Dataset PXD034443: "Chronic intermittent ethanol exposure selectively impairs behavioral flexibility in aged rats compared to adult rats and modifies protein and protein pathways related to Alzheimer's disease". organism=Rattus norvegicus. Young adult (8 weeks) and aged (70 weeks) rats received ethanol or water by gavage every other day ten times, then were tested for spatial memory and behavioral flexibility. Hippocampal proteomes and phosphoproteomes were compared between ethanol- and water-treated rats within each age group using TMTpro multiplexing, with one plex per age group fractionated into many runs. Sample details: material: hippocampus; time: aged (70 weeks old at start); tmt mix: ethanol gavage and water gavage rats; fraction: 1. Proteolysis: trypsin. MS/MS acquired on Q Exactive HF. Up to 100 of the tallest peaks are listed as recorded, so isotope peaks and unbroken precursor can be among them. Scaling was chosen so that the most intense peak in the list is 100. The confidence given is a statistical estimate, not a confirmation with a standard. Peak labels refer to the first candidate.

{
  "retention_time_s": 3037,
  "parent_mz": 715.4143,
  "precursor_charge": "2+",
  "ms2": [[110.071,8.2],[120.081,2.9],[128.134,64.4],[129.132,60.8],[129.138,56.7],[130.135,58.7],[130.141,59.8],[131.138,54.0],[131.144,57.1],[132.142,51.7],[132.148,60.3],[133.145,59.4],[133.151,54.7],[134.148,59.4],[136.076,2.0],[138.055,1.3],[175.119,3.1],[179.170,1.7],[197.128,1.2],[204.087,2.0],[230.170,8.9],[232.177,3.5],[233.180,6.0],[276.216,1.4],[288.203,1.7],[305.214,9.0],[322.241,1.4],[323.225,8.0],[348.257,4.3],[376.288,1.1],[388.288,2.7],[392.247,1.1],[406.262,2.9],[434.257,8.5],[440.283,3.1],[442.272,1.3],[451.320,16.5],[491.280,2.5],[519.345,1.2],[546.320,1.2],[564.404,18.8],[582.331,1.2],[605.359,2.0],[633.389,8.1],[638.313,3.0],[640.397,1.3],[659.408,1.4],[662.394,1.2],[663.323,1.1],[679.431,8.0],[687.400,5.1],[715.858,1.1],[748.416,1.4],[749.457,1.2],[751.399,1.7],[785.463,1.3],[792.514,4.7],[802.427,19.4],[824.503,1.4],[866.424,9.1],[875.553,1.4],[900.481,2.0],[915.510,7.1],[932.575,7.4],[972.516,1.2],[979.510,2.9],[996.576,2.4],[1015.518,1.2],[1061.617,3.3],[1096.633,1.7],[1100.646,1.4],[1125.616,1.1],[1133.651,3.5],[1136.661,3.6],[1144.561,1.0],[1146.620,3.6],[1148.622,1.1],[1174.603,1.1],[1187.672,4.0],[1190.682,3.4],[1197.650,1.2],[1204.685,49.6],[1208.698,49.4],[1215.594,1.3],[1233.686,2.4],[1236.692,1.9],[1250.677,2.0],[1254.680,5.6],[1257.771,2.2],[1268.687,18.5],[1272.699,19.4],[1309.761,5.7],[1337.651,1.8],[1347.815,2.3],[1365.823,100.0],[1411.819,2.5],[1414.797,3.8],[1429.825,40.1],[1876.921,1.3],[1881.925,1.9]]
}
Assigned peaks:
451.320 y1
564.404 y2
679.431 y3
792.514 y4
996.576 y6
434.257 b1
491.280 b2
638.313 b3
751.399 b4
866.424 b5
979.510 b6
875.553 y5-CH4SO
932.575 y6-CH4SO
687.400 b4-CH4SO
802.427 b5-CH4SO
915.510 b6-CH4SO
406.262 a1
1429.825 precursor
305.214 cleaved tag
128.134 reporter
129.132 reporter
129.138 reporter
130.135 reporter
130.141 reporter
131.138 reporter
131.144 reporter
132.142 reporter
132.148 reporter
133.145 reporter
133.151 reporter
134.148 reporter
Matches:
- (+304.21)-EGM(+15.99)IDIK(+304.21), 90%
Formula: C50[13C]14H110N10[15N]4O19S | Matched intensity: 69% | Observed mass: 1428.814 Da | Order taken from the database: none